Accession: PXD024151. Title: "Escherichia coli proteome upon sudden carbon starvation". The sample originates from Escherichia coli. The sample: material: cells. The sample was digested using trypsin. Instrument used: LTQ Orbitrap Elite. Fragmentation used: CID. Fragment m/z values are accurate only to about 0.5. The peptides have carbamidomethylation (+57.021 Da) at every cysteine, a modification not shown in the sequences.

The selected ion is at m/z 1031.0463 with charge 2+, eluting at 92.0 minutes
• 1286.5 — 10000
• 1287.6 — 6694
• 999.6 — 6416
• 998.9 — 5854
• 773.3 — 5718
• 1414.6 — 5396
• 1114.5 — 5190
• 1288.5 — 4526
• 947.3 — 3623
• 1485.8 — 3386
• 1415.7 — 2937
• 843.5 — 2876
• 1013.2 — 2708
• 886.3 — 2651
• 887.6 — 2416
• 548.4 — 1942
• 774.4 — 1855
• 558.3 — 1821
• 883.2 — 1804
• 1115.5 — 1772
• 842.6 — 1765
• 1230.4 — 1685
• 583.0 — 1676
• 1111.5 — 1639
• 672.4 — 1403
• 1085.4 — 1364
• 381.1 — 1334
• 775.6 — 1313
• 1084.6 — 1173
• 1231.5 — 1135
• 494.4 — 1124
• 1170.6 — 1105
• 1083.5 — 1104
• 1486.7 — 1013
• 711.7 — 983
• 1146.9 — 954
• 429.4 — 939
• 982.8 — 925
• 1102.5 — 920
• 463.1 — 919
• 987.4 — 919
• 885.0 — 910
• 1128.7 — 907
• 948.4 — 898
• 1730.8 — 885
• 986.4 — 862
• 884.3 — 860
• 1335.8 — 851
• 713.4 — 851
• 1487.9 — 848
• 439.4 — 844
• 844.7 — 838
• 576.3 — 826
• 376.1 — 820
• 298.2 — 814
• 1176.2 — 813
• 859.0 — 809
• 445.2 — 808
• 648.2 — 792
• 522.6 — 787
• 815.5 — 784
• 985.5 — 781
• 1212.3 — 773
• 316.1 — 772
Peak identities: 558.3 is y6, 672.4 is y7, 773.3 is y8, 886.3 is y9, 985.5 is y10, 1114.5 is y11, 1286.5 is y13, 1414.6 is y14, 1485.8 is y15, 843.5 is y17 2+, 376.1 is b3, 463.1 is b4, 576.3 is b5, 947.3 is b9, 1730.8 is b17, 445.2 is b4-H2O, 815.5 is b8-NH3, 774.4 is y8 isotope, 948.4 is b9 isotope, 1115.5 is y11 isotope, 1287.6 is y13 isotope, 1415.7 is y14 isotope, 1486.7 is y15 isotope
Interpretation: LM(ox)DSIAKGDEVLTNGGLVGR
Estimated confidence: near certain, 99%
PTMs: oxidation on M2 | Chemical formula: C86H149N25O31S | Calculated monoisotopic mass: 2060.0572 Da | Mass error: +10.1 ppm | Explained intensity: 51% | Backbone bonds with an ion: 12 of 19 | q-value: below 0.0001 | Source protein: Sec translocon accessory complex subunit YajC (yajC, P0ADZ9) | Neutral mass: 2060.078 Da | Residues the ladder does not order: L1-D3, G8-D9, G15-L17, V18-R20